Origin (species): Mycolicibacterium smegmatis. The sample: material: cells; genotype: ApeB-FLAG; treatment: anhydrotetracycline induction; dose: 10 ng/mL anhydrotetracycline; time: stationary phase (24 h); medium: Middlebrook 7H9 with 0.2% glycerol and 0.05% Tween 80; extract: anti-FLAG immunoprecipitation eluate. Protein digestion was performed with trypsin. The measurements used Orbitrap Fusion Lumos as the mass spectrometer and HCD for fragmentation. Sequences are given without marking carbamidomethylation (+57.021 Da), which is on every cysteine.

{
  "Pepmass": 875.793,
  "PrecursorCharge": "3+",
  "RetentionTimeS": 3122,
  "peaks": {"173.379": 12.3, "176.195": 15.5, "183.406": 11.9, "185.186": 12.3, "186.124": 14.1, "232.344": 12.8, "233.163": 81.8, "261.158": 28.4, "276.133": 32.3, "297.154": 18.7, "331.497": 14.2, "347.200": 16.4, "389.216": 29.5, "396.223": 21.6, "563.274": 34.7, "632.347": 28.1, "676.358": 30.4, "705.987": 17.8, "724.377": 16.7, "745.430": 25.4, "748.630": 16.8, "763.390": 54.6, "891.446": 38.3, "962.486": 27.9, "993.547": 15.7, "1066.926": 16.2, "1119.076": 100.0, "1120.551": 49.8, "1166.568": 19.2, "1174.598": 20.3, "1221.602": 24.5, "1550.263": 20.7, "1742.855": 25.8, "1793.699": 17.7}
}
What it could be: {"LFQPAQVVHLAAETGTAQSLSEATR": 0.90}
Mods: none; Chemical formula: C114H185N33O38; Share of listed intensity explained: 72%; Stretches of unproven order: L1-F2, P4-V8, H9-E13, G15-T16, S21-E22, A23-R25
Annotated peaks: 233.163: a2, 261.158: b2, 276.133: internal-FQ, 297.154: internal-QPA, 347.200: y3, 389.216: b3, 396.223: internal-PAQV, 563.274: y5, 632.347: internal-PAQVVH, 676.358: y6, 763.390: y7, 891.446: y8, 962.486: y9, 1119.076: y22++, 1120.551: y11, 1174.598: y23-NH3++, 1221.602: y12, 1742.855: y17